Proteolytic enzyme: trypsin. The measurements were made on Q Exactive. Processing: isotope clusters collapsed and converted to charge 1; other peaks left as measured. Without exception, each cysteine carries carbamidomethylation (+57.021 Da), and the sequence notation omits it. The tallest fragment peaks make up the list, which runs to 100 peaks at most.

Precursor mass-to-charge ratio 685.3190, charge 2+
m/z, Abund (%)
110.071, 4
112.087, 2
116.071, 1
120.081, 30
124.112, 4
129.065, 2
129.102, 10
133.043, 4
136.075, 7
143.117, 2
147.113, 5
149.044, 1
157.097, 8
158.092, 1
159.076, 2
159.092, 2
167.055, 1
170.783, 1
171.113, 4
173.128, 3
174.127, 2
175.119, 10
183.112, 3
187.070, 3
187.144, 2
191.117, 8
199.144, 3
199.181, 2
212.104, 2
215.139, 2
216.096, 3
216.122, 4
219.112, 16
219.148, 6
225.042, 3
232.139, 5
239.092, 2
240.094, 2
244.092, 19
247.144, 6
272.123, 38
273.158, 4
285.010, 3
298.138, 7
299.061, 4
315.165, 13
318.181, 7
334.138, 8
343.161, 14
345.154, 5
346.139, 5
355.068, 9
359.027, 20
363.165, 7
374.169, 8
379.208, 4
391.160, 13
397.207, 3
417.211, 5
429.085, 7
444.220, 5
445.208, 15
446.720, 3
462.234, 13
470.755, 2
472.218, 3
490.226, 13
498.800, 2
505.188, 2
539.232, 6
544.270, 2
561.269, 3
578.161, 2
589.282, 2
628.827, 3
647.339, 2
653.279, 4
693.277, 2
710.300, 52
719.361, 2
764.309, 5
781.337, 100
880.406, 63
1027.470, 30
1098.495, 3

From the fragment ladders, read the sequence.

Precursor record: m/z 685.3190 | charge 2+ | neutral mass 1368.623 Da.

The y ions, taken from the C-terminus, build up from water plus a proton (19.018):
y1 175.119: +156.101 = R
y2 232.139: +57.020 = G
y3 379.208: +147.069 = F
y4 539.232: +160.024 = C(+57.02)
y5 653.279: +114.047 = N
y6 710.300: +57.021 = G
y7 781.337: +71.037 = A
y8 880.406: +99.069 = V
y9 1027.470: +147.064 = F
Between the last y ion and the whole peptide (MH+): 342.16 = a gap, perhaps R + W

Reading from the N-terminal end, the b series starts at a proton (1.007):
b? 157.097: +156.090 = a gap, perhaps R, or G + V
b? 272.123: +115.026 = D
b? 343.161: +71.038 = A
b? 490.226: +147.065 = F

Combined: [156.090 Da]DAFVAGNCFGR. These steps give only the mass of each gap.

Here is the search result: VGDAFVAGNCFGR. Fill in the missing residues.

VG accounts for the 156.090 gap (calc. 156.090).
Peptide mass: 1368.624 Da (calculated).

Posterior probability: 99%
Interpreted peaks: 175.12 y1 | 232.14 y2 | 379.21 y3 | 539.23 y4 | 653.28 y5 | 710.30 y6 | 781.34 y7 | 880.41 y8 | 1027.47 y9 | 157.10 b2 | 272.12 b3 | 343.16 b4 | 490.23 b5 | 158.09 y1-NH3 | 693.28 y6-NH3 | 764.31 y7-NH3 | 472.22 b5-H2O | 129.10 a2 | 315.17 a4 | 462.23 a5 | 129.07 int. AG | 143.12 int. VA-CO | 159.08 int. DA-CO | 171.11 int. VA | 187.07 int. DA | 191.12 int. AF-CO | 219.11 int. AF | 219.15 int. FV-CO | 244.09 int. GDA | 247.14 int. FV | 318.18 int. AFV | 334.14 int. DAF | 391.16 int. GDAF | 112.09 R-NH3 immonium | 120.08 F immonium | 133.04 C(cam) immonium